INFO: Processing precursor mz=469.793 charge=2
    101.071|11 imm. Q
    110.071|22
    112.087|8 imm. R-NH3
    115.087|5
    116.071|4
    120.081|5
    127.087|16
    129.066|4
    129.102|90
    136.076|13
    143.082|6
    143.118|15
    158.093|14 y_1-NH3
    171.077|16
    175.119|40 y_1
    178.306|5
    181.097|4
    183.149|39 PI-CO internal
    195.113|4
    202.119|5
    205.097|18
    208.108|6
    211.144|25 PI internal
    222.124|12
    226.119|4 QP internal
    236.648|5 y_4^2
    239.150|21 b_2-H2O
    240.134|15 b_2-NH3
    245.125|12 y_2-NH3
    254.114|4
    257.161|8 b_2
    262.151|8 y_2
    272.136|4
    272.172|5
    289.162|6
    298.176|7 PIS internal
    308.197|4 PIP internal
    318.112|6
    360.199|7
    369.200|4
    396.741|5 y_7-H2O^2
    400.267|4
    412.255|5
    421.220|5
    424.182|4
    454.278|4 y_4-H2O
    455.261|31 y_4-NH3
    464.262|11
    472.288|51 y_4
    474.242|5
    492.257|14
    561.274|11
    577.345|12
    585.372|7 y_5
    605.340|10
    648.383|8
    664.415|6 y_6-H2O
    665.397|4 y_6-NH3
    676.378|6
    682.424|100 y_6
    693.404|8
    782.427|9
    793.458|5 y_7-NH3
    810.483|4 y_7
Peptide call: KQPIPISR
Assignment confidence: 0.99
Alternative assignments: -
Molecular formula: C42H75N13O11; Calculated monoisotopic mass: 937.5709 Da; Share of listed intensity explained: 52%; Bond coverage: 6 of 7; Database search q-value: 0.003; Source protein: Carbonic anhydrase (O3P69_006338, A0AAW0U2T6); Protein positions: 663-670; Organism: Scylla paramamosain; Residues the ladder does not order: P5-I6

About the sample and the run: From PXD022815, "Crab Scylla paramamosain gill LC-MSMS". Taxonomy: Scylla paramamosain. The protein sample was treated with trypsin for digestion. MS/MS on Orbitrap Fusion Lumos, fragmentation by HCD.